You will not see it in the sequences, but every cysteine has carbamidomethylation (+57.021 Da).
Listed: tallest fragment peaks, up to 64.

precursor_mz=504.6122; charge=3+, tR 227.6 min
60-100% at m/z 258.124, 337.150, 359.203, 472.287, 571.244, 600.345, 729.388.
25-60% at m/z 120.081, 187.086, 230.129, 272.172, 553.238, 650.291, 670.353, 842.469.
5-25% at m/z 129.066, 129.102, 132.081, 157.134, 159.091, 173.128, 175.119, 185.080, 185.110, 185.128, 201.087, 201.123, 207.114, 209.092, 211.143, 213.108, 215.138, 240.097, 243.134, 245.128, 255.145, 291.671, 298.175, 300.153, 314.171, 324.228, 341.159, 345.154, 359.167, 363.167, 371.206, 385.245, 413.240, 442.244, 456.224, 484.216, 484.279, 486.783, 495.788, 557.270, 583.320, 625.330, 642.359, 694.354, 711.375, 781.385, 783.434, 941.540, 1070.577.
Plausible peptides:
  AWIAEVLEQLSPR	near certain
Modifications: none
Elemental formula: C69H110N18O20
Theoretical neutral mass: 1510.8144 Da
Explained intensity: 62%
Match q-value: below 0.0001
Peak labels: 175.119 (y1 +R), 272.172 (y2 +P), 359.203 (y3 +S), 472.287 (y4 +L), 600.345 (y5 +Q), 729.388 (y6 +E), 842.469 (y7 +L), 941.540 (y8 +V), 1070.577 (y9 +E), 258.124 (b2 +AW), 371.206 (b3 +I), 442.244 (b4 +A), 670.353 (b6 +EV), 783.434 (b7 +L), 255.145 (y2-NH3), 583.320 (y5-NH3), 291.671 (y5-H2O++), 711.375 (y6-H2O), 230.129 (a2), 642.359 (a6), 157.134 (IA-CO internal), 173.128 (LS-CO internal), 185.128 (IA internal), 201.087 (AE internal), 201.123 (LS internal), 215.138 (LE-CO internal), 243.134 (LE internal), 298.175 (LSP internal), 300.153 (AEV internal), 314.171 (IAE internal), 413.240 (IAEV internal), 484.279 (LEQL internal), 159.091 (immonium W)

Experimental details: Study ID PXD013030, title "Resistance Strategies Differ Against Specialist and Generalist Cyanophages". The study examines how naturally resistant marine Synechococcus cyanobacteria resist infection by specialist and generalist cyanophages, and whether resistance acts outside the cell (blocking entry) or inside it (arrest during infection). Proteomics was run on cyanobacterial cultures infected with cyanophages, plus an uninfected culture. Cleaved with trypsin. Recorded with HCD fragmentation (instrument: Q Exactive).